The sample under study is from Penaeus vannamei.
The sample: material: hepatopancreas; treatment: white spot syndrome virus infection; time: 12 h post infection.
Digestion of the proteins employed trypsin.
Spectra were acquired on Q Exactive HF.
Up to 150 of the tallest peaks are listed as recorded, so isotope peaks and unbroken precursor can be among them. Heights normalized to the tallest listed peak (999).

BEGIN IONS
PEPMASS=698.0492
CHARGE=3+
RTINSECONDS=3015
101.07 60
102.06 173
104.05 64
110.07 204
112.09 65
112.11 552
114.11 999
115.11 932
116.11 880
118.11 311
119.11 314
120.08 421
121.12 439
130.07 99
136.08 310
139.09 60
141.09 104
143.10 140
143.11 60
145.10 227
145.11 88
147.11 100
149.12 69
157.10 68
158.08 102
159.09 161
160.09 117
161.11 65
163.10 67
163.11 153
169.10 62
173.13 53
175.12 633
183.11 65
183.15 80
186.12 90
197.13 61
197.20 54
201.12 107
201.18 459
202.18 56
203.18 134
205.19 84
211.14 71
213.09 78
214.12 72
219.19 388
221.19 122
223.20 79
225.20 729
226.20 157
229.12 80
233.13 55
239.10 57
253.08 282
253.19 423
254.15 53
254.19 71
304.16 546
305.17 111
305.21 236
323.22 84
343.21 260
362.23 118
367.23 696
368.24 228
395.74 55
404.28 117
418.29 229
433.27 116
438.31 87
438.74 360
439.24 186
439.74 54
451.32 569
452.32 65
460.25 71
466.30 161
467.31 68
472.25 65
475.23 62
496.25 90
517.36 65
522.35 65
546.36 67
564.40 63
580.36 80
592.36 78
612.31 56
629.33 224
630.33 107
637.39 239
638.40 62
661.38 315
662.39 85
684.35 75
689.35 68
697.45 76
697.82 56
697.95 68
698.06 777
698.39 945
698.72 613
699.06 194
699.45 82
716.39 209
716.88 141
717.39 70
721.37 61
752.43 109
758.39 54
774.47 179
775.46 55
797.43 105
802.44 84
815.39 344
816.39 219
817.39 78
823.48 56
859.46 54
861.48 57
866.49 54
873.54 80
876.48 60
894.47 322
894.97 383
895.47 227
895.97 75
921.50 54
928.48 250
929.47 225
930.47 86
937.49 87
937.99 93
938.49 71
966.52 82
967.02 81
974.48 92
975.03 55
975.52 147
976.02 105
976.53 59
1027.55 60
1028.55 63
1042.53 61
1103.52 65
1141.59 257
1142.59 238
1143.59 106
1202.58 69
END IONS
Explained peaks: y1 = 175.12, y3 = 343.21, y4 = 472.25, y7 = 876.48, y7(2+) = 438.74, y8(2+) = 496.25, y12(2+) = 716.39, b1 = 362.23, b2 = 433.27, b3 = 546.36, b4 = 661.38, b5 = 774.47, b6 = 873.54, y6-NH3 = 758.39, y7-NH3 = 859.46, y8-NH3 = 974.48, y9-NH3 = 1103.52, y10-NH3 = 1202.58, b12-NH3(2+) = 802.44, precursor(3+) = 698.06, immonium E = 102.06, immonium R-NH3 = 112.09, whole tag = 305.21, reporter ion = 114.11, reporter ion = 115.11, reporter ion = 116.11, reporter ion = 118.11, reporter ion = 119.11, reporter ion = 121.12, y7(2+) iso1 = 439.24, y7(2+) iso2 = 439.74, precursor(3+) iso1 = 698.39, y12(2+) iso1 = 716.88
Top hit: (itraq8)-GALDIVVEN(deam)TFREPAR [secure, 98%]
Modifications: an iTRAQ 8-plex tag on the N-terminus and deamidation on N9
Cleavages seen: 11 of 15
Protein: Beta-1,3-glucan binding protein (C7M84_011250, A0A423T1V1)
Species: Penaeus vannamei